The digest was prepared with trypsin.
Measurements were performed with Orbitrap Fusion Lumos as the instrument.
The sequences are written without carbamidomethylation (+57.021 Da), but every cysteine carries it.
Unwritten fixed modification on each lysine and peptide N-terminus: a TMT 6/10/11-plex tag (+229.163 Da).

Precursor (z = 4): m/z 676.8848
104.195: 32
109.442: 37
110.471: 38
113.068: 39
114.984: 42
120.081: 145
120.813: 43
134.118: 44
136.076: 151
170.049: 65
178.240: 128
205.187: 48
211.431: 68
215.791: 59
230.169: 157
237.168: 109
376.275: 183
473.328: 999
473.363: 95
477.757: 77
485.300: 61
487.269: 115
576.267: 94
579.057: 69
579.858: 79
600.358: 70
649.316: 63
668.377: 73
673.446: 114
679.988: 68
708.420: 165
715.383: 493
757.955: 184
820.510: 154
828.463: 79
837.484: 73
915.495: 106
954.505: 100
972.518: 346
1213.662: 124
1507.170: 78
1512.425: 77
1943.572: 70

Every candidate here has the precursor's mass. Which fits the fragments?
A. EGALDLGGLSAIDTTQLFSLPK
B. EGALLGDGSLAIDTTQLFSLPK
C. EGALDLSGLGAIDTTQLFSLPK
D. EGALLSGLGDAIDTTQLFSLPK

The answer is C. Matching the b and y ions to the spectrum gives 10 for A, 8 for B, 12 for C and 8 for D.

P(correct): 0.99
Labelled peaks: 120.081 immonium F | 230.169 whole tag | 237.168 y2 2+ | 376.275 y1 | 473.328 y2 | 487.269 b3 | 600.358 b4 | 673.446 y4 | 715.383 b5 | 820.510 y5 | 828.463 b6 | 915.495 b7 | 954.505 b8-H2O | 972.518 b8 | 1213.662 b11